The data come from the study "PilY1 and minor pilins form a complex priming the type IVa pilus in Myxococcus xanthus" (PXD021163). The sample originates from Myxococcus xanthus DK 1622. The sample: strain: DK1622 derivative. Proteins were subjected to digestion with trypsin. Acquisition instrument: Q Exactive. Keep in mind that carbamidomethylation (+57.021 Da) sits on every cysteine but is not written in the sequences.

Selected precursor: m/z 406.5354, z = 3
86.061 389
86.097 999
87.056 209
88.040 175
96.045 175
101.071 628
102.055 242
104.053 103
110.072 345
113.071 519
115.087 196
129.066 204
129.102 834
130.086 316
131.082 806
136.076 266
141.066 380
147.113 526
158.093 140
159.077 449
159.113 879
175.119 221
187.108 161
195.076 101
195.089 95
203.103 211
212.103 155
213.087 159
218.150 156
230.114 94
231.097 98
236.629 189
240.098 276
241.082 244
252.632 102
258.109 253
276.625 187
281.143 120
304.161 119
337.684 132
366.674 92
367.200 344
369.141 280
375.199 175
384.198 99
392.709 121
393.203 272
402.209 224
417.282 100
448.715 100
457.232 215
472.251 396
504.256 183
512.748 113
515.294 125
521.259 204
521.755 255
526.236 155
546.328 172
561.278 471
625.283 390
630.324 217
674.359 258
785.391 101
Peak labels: immonium L/I = 86.097 | immonium Q = 101.071 | immonium E = 102.055 | immonium H = 110.072 | y1-H2O = 129.102 | y1-NH3 = 130.086 | a2 = 131.082 | immonium Y = 136.076 | b2-H2O = 141.066 | y1 = 147.113 | b2 = 159.077 | int. GH = 195.089 | int. TQ-H2O = 212.103 | int. TQ = 230.114 | int. QE-H2O = 240.098 | y4++ = 252.632 | int. QE = 258.109 | y5++ = 281.143 | y6++ = 337.684 | y3 = 367.200 | y7-NH3++ = 393.203 | y8-H2O++ = 457.232 | y4 = 504.256 | y9-H2O++ = 521.259 | y9-NH3++ = 521.755 | y5 = 561.278 | y6 = 674.359 | y7-NH3 = 785.391
Candidates, best first:
1. GTQEQLGHGYK (prob. 99%)
Modified residues: none
Formula: C52H80N16O18
Bonds covered: 6 of 10
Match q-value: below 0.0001
Protein: Kynurenine 3-monooxygenase (kmo, Q1DDU6)
Precursor neutral mass: 1216.584 Da
Order not shown by the fragments: G1-T2, Q3-Q5, G9-Y10